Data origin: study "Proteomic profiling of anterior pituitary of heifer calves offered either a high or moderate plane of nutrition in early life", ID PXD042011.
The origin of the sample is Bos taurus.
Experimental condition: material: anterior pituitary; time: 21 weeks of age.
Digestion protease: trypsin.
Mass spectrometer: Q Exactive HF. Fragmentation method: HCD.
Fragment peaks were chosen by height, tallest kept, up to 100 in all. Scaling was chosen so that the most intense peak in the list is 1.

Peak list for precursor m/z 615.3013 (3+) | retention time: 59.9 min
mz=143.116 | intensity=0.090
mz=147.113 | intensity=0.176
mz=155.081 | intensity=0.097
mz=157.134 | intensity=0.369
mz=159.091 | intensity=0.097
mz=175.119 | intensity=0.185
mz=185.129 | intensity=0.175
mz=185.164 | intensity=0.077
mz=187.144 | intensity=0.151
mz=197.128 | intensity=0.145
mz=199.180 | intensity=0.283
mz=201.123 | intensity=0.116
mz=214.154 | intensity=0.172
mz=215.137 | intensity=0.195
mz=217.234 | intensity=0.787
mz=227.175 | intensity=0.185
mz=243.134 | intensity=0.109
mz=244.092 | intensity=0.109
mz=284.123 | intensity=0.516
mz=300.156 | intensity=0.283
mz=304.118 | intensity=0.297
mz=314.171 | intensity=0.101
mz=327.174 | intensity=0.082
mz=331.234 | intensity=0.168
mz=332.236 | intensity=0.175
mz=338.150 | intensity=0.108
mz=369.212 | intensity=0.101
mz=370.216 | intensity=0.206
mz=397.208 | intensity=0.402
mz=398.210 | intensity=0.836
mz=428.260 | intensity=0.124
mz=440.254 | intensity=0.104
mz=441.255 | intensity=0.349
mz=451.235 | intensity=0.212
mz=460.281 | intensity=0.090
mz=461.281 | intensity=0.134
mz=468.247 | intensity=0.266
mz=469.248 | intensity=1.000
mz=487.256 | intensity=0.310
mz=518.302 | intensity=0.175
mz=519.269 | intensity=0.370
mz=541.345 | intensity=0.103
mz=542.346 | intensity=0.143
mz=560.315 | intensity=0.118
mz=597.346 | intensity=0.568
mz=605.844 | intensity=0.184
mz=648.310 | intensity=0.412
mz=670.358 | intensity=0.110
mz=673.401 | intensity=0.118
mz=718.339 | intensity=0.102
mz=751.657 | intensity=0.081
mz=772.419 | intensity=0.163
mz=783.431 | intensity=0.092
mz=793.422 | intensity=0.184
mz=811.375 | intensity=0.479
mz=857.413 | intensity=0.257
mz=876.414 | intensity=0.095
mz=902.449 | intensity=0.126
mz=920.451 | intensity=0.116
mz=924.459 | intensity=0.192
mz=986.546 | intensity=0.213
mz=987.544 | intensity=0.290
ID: FRNWNTTLYEGTWR - very likely, 90%
Mods: none | Backbone bonds with an ion: 6 of 13 | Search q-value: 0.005 | Source protein: Calpain-1 catalytic subunit (CAPN1, Q27970) | Precursor neutral mass: 1842.882 Da | Stretches of unproven order: F1-N5, G11-W13
Assignments:
811.375: y(6)
648.310: y(5)
519.269: y(4)
924.459: y(7)
175.119: y(1)
718.339: b(5)
159.091: immonium W